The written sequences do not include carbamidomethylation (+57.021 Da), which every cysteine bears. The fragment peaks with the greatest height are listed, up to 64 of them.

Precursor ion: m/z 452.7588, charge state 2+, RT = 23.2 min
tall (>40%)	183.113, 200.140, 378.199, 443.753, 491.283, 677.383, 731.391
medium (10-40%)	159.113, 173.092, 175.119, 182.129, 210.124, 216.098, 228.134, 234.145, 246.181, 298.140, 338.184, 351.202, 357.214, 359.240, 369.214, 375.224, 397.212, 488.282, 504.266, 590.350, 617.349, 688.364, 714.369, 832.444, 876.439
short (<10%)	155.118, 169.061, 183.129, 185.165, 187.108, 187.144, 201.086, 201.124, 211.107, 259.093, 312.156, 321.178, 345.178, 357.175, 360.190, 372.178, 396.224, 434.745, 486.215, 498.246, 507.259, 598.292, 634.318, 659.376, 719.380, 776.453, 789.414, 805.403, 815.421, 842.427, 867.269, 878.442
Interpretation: QVSVIGSSK
Estimated confidence: secure, 99%
Modified residues: none; Chemical formula: C38H69N11O14; Monoisotopic mass: 903.5025 Da; Precursor error: +0.6 ppm; Intensity explained: 48%; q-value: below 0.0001; Source protein: TIGR00725 family protein (aq_134, O66531); Location: 3-11; Taxon: Aquifex aeolicus; Order taken from the database: S8-K9
Assigned peaks: 159.11 internal VS-CO | 187.11 internal VS | 200.14 a2 | 210.12 b2-H2O | 211.11 b2-NH3 | 228.13 b2 | 234.15 y2 | 298.14 b3-NH3 | 321.18 y3 | 345.18 internal IGSS | 357.21 internal SVIG | 360.19 y4-H2O | 378.20 y4 | 396.22 b4-H2O | 397.21 b4-NH3 | 443.75 parent-H2O^2 | 491.28 y5 | 590.35 y6 | 659.38 y7-H2O | 677.38 y7 | 776.45 y8
Probably co-isolated: ATNLEEVK [z=2] - 173.09 b2 | 246.18 y2 | 375.22 y3 | 504.27 y4 | 617.35 y5 | 731.39 y6 | 832.44 y7

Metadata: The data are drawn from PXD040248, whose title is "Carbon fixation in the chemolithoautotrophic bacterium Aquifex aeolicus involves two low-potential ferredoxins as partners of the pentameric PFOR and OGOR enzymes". Sample source (organism): Aquifex aeolicus. Sample conditions: strain: VF5; material: cells; medium: SME mineral medium with thiosulfate under H2/CO2; time: late exponential phase; extract: total protein extract (5% SDS), S-Trap digestion. The proteins were cleaved with trypsin. Data were collected with HCD fragmentation on Q Exactive.